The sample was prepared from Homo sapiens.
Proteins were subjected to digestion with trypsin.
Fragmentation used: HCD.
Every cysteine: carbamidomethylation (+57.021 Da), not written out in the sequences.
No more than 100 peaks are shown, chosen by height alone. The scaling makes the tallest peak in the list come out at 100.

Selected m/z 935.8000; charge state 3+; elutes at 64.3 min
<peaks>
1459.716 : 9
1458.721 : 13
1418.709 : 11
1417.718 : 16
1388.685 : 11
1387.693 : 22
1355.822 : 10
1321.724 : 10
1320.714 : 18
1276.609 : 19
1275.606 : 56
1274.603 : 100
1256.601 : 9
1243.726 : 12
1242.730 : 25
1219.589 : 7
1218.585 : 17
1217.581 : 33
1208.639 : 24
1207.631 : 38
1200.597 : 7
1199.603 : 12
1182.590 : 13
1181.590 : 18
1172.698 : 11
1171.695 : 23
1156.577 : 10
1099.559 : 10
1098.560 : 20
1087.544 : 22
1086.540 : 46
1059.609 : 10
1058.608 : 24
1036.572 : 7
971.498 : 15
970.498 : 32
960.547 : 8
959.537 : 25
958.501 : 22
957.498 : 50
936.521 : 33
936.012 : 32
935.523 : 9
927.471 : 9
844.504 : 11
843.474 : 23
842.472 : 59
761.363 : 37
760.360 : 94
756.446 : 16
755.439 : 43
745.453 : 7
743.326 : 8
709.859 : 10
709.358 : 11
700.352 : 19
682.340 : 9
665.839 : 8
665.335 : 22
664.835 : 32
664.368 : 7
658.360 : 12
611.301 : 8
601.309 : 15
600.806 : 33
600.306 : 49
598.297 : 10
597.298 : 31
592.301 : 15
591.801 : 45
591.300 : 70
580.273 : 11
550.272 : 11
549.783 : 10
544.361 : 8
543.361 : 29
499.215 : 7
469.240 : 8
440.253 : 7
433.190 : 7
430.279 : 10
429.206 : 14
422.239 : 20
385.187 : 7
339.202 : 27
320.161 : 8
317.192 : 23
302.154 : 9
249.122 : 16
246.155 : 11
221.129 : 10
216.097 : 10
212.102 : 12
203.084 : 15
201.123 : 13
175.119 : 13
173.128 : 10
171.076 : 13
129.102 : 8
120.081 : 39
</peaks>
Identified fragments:
ion	m/z
y1+	175.119
y2+	246.155
y3+	317.192
y4+	430.279
y5+	543.361
y7+	755.439
y8+	842.472
y9+	957.498
y10+	1086.540
y11+	1217.581
y12+	1274.603
y13+	1387.693
y14+	1458.721
y12-H2O+	1256.601
b5-H2O+	580.273
internal IGM	302.154
internal TFA	320.161
internal PLQ	339.202
internal PLQT	440.253
immonium F	120.081
y5+ 13C	544.361
y7+ 13C	756.446
y8+ 13C	843.474
y9+ 13C	958.501
y10+ 13C	1087.544
y11+ 13C	1218.585
y11+ 13C2	1219.589
y12+ 13C	1275.606
y12+ 13C2	1276.609
y13+ 13C	1388.685
y14+ 13C	1459.716
Matches:
  [Acetyl]-EAQVQYPLQTFAIGMEDSPDLLAAR (confidence 99%)
Protein's organism: Homo sapiens; Order not shown by the fragments: E1-F11, P19-D20